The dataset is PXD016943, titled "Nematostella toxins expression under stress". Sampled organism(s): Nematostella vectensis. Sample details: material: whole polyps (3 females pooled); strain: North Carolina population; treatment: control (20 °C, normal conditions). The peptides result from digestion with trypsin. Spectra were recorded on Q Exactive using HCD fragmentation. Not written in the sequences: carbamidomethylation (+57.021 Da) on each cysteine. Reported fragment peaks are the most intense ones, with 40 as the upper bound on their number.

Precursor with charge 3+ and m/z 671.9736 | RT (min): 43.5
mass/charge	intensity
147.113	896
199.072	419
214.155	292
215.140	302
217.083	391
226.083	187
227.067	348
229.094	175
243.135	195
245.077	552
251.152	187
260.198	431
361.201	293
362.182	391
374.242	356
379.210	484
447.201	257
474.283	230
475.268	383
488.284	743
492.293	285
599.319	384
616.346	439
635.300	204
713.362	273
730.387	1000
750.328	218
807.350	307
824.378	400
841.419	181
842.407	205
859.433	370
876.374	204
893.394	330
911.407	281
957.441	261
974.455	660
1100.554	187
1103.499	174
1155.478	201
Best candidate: QIHICDGSEDENQNNIK [near certain]
Modified residues: only the fixed ones | Matched intensity: 91% | Taxon: Nematostella vectensis | Residues whose order the peaks leave open: Q1-H3, C5-G7
Peak labels:
y1+ 147.113
internal SE-H2O 199.072
a2+ 214.155
internal SE 217.083
internal ED-H2O 227.067
internal NN 229.094
internal ED 245.077
internal IH 251.152
y2+ 260.198
b3-H2O+ 361.201
b3-NH3+ 362.182
y3+ 374.242
b3+ 379.210
b8-H2O++ 447.201
b4-H2O+ 474.283
b4-NH3+ 475.268
y4+ 488.284
b4+ 492.293
y5-NH3+ 599.319
y5+ 616.346
b5-NH3+ 635.300
y6-NH3+ 713.362
y6+ 730.387
b6-NH3+ 750.328
b7-NH3+ 807.350
b7+ 824.378
y7-H2O+ 841.419
y7-NH3+ 842.407
y7+ 859.433
b8-H2O+ 893.394
b8+ 911.407
y8+ 974.455
y9+ 1103.499
b10+ 1155.478